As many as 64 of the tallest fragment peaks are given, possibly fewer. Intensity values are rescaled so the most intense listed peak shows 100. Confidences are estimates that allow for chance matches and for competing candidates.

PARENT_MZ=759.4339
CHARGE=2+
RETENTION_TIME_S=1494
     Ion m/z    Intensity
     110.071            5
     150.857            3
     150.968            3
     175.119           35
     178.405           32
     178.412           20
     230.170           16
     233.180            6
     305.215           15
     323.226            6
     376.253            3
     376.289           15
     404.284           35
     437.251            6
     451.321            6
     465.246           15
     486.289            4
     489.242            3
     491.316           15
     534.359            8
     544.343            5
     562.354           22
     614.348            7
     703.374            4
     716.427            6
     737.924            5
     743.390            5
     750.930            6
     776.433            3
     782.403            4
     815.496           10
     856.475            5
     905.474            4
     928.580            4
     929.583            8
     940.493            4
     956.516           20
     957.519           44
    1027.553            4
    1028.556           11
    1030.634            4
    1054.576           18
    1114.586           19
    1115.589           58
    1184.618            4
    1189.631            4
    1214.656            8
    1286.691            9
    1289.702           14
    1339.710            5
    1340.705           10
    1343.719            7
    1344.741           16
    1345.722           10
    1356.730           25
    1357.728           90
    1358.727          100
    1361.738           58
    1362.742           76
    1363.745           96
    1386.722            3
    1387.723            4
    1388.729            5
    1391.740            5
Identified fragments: y1 at 175.119, y4 at 489.242, y6 at 703.374, y9 at 956.516, y10 at 1027.553, y11 at 1114.586, b1 at 404.284, b2 at 491.316, b3 at 562.354, b5 at 716.427, b6 at 815.496, b7 at 928.580, b3-H2O at 544.343, a1 at 376.289, a3 at 534.359, cleaved tag at 305.215
Proposed sequence: (+304.21)-VSAPGVLTAQDR
Probability: 99%
Close rivals: none
Cleavages seen: 8 of 11
Stretches of unproven order: P4-G5, A9-D11

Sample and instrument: Species of origin: Homo sapiens. Sample conditions: strain: HCT116; material: cell lysate; extract: soluble fraction after 48-58 °C heat gradient; multiplexed treatments: water control, O-acetyl-ADP-ribose, ADP-ribose, nicotinamide, NAD, AMP (1 mM each). Digestion enzyme: trypsin. The spectra come from Orbitrap Fusion Lumos, and fragmentation was by HCD.